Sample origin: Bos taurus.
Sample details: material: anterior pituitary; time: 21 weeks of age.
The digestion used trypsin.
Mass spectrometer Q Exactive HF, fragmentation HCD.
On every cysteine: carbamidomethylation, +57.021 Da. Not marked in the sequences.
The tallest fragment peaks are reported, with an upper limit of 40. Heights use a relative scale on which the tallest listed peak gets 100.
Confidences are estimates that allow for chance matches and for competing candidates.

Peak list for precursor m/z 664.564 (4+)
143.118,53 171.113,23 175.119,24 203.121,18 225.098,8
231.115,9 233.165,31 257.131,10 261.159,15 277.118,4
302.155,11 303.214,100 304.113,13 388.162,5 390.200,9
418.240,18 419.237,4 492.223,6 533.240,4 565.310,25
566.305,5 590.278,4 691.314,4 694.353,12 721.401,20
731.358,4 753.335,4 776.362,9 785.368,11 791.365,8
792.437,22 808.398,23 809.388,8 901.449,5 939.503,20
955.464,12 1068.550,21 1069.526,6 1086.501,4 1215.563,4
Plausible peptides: {"AVMVSHYIHDLSSEMFNEFDKR": "99%"}
Mods: none
Molecular formula: C117H175N31O36S2
Bond coverage: 12 of 21
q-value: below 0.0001
Observed mass: 2654.227 Da
Fragment assignments:
143.118	a2
171.113	b2
175.119	y1
203.121	internal VM-CO
225.098	internal SH
231.115	internal VM
277.118	internal EF
302.155	b3
303.214	y2
304.113	internal SSE
388.162	internal SHY
418.240	y3
565.310	y4
694.353	y5
776.362	b14-H2O²⁺
785.368	b14²⁺
791.365	y6-NH3
808.398	y6
901.449	b8
955.464	y7
1086.501	y8
1215.563	y9
Probable second peptide in the scan: LFEFAGYNVLR, 2+, precursor 664.85. Ions: b2 261.159, b3 390.200, y6 721.401, y7 792.437, y8 939.503, y9 1068.550